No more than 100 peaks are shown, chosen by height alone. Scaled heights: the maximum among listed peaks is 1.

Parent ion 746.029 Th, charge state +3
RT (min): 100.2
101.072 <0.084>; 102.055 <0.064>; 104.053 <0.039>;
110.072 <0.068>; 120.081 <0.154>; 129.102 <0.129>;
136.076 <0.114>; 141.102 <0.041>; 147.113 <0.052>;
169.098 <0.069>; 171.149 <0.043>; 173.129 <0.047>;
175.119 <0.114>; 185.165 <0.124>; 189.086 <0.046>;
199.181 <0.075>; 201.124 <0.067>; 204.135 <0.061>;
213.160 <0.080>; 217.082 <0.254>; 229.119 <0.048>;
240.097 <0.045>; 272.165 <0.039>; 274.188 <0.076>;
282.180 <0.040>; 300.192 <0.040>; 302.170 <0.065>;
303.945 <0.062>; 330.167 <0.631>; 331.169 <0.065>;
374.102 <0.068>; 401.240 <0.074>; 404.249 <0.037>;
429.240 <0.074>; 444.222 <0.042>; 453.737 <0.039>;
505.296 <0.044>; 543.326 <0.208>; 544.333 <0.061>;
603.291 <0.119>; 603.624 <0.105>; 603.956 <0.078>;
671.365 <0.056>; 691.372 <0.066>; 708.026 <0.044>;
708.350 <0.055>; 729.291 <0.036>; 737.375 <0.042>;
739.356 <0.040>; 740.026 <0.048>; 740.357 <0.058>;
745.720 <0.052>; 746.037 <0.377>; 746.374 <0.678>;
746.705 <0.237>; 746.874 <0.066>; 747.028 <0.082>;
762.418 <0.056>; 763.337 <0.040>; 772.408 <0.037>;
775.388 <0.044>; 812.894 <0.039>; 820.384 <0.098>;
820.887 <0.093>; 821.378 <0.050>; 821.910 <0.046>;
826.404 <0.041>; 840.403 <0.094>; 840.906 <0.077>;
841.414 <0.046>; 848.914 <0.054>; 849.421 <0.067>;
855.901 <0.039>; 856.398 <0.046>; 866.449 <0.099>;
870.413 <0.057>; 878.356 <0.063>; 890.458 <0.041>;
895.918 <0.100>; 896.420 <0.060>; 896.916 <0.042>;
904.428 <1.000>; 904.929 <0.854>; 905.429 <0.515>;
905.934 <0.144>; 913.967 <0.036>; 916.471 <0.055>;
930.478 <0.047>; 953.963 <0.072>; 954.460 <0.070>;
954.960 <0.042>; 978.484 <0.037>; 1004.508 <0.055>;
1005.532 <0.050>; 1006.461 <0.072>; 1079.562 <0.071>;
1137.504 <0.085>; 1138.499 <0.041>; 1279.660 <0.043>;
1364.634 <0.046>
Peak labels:
175.119,y1 +R
274.188,y2 +V
763.337,y6
1006.461,y8 +KD
1137.504,y9 +M
1364.634,y11 +NL
820.384,y13^2+ +FQ
855.901,y14^2+ +A
904.428,y15^2+ +P
953.963,y16^2+ +V
217.082,b2 +TD
330.167,b3 +L
429.240,b4 +V
737.375,b13^2+
895.918,y15-NH3^2+
189.086,a2
302.170,a3
401.240,a4
740.026,parent-H2O^3+
141.102,internal PA-CO
169.098,internal PA
185.165,internal LV-CO
201.124,internal DL-CO
213.160,internal LV
229.119,internal DL
444.222,internal PAFQ
101.072,Q immonium
102.055,E immonium
104.053,M immonium
120.081,F immonium
331.169,b3 13C
740.357,parent-H2O^3+ 13C
820.887,y13^2+ 13C
856.398,y14^2+ 13C
896.420,y15-NH3^2+ 13C
896.916,y15-NH3^2+ 13C2
904.929,y15^2+ 13C
905.429,y15^2+ 13C2
905.934,y15^2+ 13C3
954.460,y16^2+ 13C
954.960,y16^2+ 13C2
1138.499,y9 13C
ID: TDLVPAFQNLMKDC[Carbamidomethyl]EAEVR
Confidence: 99%
Not ruled out: none found
Mods: carbamidomethylation on C14; Chemical formula: C95H154N26O32S2; Monoisotopic mass: 2235.0664 Da; Explained intensity: 55%; Bonds covered: 11 of 18; Taxon: Mus musculus; Measured neutral mass: 2235.065 Da; Order taken from the database: T1-D2, F7-Q8, N9-L10, K12-D13, C14-E17

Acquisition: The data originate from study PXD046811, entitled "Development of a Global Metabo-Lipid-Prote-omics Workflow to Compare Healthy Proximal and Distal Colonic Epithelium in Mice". Origin (species): Mus musculus. Conditions of this sample: genotype: wild type; health: healthy. Protease: trypsin. Tandem mass spectra were obtained on Q Exactive HF-X by means of HCD fragmentation.